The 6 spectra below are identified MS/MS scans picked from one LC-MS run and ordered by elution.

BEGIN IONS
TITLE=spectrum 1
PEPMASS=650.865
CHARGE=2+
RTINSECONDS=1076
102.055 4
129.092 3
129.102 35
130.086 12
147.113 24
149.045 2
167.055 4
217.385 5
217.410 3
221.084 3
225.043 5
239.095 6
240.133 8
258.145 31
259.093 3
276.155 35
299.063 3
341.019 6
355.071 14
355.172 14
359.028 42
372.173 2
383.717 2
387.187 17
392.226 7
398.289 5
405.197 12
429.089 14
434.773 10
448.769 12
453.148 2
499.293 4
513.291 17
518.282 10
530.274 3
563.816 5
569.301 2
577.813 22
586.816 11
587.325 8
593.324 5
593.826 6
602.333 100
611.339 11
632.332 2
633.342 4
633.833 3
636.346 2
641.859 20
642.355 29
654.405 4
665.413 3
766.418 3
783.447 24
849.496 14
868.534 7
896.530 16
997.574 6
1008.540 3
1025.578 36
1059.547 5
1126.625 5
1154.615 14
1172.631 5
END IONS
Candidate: KIRQQEIEEK (near certain)
Elemental formula: C55H97N17O19 | Theoretical neutral mass: 1299.7147 Da | Explained intensity: 59% | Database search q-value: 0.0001 | Order taken from the database: none
Identified fragments:
102.055: E immonium
129.102: y1-H2O
130.086: y1-NH3
147.113: y1
258.145: y2-H2O
259.093: internal-EE
276.155: y2
372.173: internal-EIE
383.717: b6-NH3 2+
387.187: y3-H2O
392.226: b6 2+
398.289: b3
405.197: y3
448.769: b7 2+
513.291: b8 2+
518.282: y4
530.274: y8 2+
569.301: b9-NH3 2+
577.813: b9 2+
586.816: y9 2+
641.859: precursor-H2O 2+
642.355: precursor-NH3 2+
654.405: b5
766.418: b6-NH3
783.447: b6
868.534: a7
896.530: b7
997.574: a8
1008.540: b8-NH3
1025.578: b8
1059.547: y8
1126.625: a9
1154.615: b9
1172.631: y9

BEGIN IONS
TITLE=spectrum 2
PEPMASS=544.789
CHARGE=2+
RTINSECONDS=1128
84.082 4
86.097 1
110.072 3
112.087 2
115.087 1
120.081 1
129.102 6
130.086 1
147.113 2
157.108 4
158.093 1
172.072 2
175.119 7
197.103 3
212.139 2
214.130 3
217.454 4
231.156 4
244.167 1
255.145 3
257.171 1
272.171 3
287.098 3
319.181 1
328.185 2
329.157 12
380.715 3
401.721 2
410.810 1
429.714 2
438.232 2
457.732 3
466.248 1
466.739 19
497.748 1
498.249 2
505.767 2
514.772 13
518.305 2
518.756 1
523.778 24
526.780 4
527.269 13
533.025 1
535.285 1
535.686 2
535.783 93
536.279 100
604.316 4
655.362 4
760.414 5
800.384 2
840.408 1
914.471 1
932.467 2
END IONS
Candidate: GRDRGFGAPR (near certain)
Elemental formula: C45H73N19O13 | Theoretical neutral mass: 1087.5635 Da | Explained intensity: 65% | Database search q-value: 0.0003 | Order taken from the database: G1-R2, G5-A8
Identified fragments:
112.087: R-NH3 immonium
120.081: F immonium
157.108: y1-H2O
158.093: y1-NH3
175.119: y1
197.103: b2-NH3
214.130: b2
255.145: y2-NH3
272.171: y2
329.157: b3
380.715: y7 2+
429.714: y8-NH3 2+
438.232: y8 2+
457.732: b9 2+
535.783: precursor-H2O 2+
536.279: precursor-NH3 2+
604.316: y6
760.414: y7
800.384: b8-NH3

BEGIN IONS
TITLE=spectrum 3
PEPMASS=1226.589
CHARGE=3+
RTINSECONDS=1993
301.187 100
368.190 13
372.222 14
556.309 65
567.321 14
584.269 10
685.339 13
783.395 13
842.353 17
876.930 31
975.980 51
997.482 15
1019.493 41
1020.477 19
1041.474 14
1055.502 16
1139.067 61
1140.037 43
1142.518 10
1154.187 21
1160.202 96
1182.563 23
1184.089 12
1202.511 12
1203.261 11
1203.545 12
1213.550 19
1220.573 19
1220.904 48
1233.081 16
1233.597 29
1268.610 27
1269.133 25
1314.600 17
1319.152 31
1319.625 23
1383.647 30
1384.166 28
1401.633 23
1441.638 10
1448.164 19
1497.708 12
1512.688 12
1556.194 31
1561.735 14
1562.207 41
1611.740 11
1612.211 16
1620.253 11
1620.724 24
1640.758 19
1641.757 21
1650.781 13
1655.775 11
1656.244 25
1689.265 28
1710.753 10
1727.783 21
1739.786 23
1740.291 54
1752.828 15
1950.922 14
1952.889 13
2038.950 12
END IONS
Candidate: AKPAAQSEEETATSPAASPTPQSAERSPSQEPSAPGK (near certain)
Elemental formula: C152H245N45O61 | Theoretical neutral mass: 3676.7453 Da | Explained intensity: 72% | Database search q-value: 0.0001 | Order taken from the database: A1-K2, P3-A5, P15-A17, P19-T20, Q22-S27, P28-Q30, P32-S33, P35-K37
Identified fragments:
301.187: y3
368.190: internal-PAAQ
372.222: y4
556.309: y6
567.321: b6
685.339: y7
783.395: b8
876.930: y17 2+
975.980: y19 2+
997.482: y10
1019.493: y20 2+
1041.474: b10
1139.067: y23 2+
1142.518: b11
1160.202: y35 3+
1182.563: y24 2+
1213.550: b12
1220.573: precursor-H2O 3+
1220.904: precursor-NH3 3+
1233.081: y25 2+
1268.610: y26 2+
1314.600: b13
1319.152: y27 2+
1383.647: y28 2+
1401.633: b14
1448.164: y29 2+
1512.688: y30 2+
1556.194: y31 2+
1561.735: b31 2+
1611.740: y32-NH3 2+
1620.253: y32 2+
1640.758: b17
1641.757: b17 M+1
1655.775: y16
1689.265: b34 2+
1710.753: b18-NH3
1727.783: b18
1739.786: y35 2+
1740.291: y35 2+ M+1
1752.828: y17
1950.922: y19

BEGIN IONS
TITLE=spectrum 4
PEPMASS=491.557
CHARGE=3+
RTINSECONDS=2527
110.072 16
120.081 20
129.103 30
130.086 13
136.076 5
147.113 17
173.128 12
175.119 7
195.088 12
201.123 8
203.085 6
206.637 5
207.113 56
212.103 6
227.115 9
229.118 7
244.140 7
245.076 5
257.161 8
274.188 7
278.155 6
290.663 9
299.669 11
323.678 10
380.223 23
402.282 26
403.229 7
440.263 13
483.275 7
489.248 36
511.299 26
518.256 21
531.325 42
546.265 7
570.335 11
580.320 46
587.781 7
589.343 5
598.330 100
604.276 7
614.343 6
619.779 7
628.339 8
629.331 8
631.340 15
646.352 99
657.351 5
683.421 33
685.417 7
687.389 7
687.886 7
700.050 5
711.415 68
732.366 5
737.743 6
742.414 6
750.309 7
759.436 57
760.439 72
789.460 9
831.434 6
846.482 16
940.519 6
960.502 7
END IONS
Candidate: SFM[Oxidation]MEVKDPNMK (very likely); else SFMM[Oxidation]EVKDPNMK (long shot)
Elemental formula: C62H101N15O20S3 | Theoretical neutral mass: 1471.6509 Da | Explained intensity: 19% | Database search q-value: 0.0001 | Order taken from the database: S1-F2, M4-E5, P9-N10
Identified fragments (top candidate):
120.081: F immonium
129.103: y1-H2O
130.086: y1-NH3
147.113: y1
207.113: a2
278.155: y2
489.248: y4
546.265: y9 2+
587.781: y10-CH4SO 2+
604.276: y5
619.779: y10 2+
732.366: y6
831.434: y7
Another precursor seems to contribute: SRPVASILDEVRK, 3+, precursor 490.62. Ions: b2 244.140, y3 402.282, b4 440.263, b5 511.299, y4 531.325, b6 598.330, y5 646.352, b7 711.415, y6 759.436

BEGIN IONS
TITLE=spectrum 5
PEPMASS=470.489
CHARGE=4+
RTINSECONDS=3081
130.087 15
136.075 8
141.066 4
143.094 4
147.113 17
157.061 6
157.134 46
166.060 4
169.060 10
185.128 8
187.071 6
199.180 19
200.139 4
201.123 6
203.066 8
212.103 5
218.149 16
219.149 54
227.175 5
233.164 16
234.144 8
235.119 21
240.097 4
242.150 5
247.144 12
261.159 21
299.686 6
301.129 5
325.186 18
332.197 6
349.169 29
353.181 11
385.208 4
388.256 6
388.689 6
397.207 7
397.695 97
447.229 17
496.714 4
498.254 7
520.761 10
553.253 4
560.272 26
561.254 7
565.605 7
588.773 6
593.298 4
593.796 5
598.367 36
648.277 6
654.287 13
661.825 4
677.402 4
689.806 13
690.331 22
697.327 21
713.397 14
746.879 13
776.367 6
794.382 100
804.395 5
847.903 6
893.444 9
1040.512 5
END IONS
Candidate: ALSDLGHYREAYDAVAK (near certain)
Elemental formula: C83H127N23O27 | Theoretical neutral mass: 1877.9272 Da | Explained intensity: 23% | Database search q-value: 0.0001 | Order taken from the database: A1-L2, Y8-D13, A14-V15
Identified fragments:
130.087: y1-NH3
136.075: Y immonium
147.113: y1
157.134: a2
185.128: b2
200.139: y2-H2O
201.123: y2-NH3
218.149: y2
242.150: internal-AVA
388.256: y4
498.254: y13 3+
565.605: y15 3+
593.298: y10 2+
593.796: y10 2+ M+1
661.825: y11 2+
690.331: y12 2+
746.879: y13 2+
804.395: y14 2+
847.903: y15 2+

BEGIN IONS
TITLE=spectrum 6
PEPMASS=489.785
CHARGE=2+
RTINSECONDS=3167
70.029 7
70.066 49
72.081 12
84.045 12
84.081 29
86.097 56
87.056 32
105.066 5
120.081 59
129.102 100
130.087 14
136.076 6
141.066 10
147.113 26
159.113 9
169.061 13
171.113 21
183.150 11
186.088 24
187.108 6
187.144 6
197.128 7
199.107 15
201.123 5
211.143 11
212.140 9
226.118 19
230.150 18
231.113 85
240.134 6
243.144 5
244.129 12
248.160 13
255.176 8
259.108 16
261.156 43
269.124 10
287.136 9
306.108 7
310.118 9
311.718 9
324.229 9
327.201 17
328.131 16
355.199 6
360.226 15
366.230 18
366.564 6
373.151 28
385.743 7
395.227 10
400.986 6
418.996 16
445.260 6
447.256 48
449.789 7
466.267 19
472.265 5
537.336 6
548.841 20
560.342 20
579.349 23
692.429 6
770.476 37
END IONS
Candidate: ANTLIAFTK (near certain)
Elemental formula: C45H75N11O13 | Theoretical neutral mass: 977.5546 Da | Explained intensity: 40% | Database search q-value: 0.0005 | Order taken from the database: A1-N2
Identified fragments:
84.081: K-NH3 immonium
86.097: L/I immonium
87.056: N immonium
120.081: F immonium
129.102: y1-H2O
130.087: y1-NH3
147.113: y1
169.061: b2-NH3
186.088: b2
230.150: y2-H2O
248.160: y2
269.124: b3-H2O
287.136: b3
395.227: y3
445.260: y8-H2O 2+
466.267: y4
579.349: y5
692.429: y6

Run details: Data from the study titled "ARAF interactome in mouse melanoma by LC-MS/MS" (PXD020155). organism=Mus musculus. Sample details: strain: NRAS-mutated mouse melanoma cells; material: cultured melanoma cells; medium: HAM F-12 with 10% fetal bovine serum; extract: anti-ARAF immunoprecipitation, on-bead tryptic digest. The digestion used trypsin. Acquisition details: instrument Q Exactive HF-X, fragmentation HCD.